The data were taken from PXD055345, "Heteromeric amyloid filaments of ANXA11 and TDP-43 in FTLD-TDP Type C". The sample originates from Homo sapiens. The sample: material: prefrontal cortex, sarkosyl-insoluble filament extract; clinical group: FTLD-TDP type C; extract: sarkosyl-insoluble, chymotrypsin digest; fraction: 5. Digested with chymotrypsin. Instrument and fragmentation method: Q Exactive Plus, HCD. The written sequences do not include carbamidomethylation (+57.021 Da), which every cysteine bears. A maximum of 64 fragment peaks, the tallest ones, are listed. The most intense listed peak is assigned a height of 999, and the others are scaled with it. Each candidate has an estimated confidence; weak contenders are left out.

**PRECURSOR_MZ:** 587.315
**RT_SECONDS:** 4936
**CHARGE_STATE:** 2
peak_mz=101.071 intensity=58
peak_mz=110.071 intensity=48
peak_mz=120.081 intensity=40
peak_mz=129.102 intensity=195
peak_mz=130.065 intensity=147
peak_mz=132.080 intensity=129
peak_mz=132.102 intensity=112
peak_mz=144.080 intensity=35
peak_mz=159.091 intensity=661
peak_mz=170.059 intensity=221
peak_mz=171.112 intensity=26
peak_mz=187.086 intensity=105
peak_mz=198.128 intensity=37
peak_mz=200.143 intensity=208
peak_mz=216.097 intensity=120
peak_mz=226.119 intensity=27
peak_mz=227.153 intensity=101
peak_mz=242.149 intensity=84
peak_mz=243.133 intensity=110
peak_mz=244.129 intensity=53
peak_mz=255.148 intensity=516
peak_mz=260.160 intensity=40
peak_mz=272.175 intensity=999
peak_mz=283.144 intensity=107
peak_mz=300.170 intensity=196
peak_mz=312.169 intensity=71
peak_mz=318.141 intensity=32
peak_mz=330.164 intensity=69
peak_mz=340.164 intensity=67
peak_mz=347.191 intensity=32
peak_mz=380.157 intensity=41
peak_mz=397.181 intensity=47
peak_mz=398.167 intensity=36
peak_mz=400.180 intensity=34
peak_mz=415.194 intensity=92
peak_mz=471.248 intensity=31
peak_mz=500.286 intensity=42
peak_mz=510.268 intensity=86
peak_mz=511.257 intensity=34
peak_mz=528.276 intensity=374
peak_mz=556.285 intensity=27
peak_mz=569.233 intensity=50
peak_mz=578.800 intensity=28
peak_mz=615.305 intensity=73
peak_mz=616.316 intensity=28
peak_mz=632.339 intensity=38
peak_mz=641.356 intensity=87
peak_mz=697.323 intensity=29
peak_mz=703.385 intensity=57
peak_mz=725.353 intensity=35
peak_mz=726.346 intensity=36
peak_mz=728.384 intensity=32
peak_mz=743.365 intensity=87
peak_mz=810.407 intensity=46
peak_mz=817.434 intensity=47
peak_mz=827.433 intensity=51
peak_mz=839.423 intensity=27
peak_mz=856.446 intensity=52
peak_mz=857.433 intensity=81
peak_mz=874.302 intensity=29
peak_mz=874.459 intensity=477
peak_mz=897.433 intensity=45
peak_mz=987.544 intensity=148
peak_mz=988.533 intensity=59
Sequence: WLGNDKISQL
Confidence in the match: 99%
Next best: n/a
Monoisotopic mass: 1172.6190 Da; Intensity explained: 52%; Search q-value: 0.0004; From protein: Fibrinogen beta chain (FGB, P02675); Organism: Homo sapiens; Stretches of unproven order: N4-I7
Ion assignments:
272.175	a2
159.091	immonium W
874.459	y8
300.170	b2
987.544	y9
216.097	SQ internal
132.102	y1
243.133	y2-NH3
415.194	GNDK internal
242.149	y2-H2O
857.433	y8-NH3
330.164	y3-NH3
101.071	immonium Q
244.129	DK internal
856.446	y8-H2O
827.433	b7
569.233	b5-NH3
817.434	y7
810.407	b7-NH3
897.433	b8-NH3
260.160	y2
400.180	LGND internal
347.191	y3
697.323	b6-NH3
578.800	precursor-NH3(2+)
171.112	LG internal